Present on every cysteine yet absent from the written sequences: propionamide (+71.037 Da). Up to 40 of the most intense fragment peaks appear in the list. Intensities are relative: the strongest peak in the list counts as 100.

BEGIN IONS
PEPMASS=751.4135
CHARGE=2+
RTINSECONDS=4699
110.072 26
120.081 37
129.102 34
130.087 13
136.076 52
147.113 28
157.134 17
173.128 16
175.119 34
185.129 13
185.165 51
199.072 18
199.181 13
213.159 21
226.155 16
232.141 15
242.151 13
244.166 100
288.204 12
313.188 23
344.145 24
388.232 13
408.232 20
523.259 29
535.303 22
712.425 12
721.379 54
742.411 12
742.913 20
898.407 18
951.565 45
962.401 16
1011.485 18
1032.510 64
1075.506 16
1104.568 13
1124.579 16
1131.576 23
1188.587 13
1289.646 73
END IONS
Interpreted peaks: 175.12 y1, 232.14 y2, 712.43 y6, 1104.57 y9-NH3, 742.41 precursor-H2O++, 742.91 precursor-NH3++, 120.08 F immonium
Best candidate: APVLFFDRNPIGR (75%); alternatively LQATSISQRERGR (5%)
Precursor neutral mass: 1500.812 Da

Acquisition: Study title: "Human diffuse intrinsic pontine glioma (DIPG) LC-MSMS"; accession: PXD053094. The sample derives from Homo sapiens. Conditions of this sample: material: anti-Flag immunoprecipitate from whole-cell lysate; extract: Flag affinity pull-down, SDS-PAGE gel bands. Protein cleavage by trypsin. The peptide ions were fragmented by HCD; the mass spectrometer was Q Exactive HF.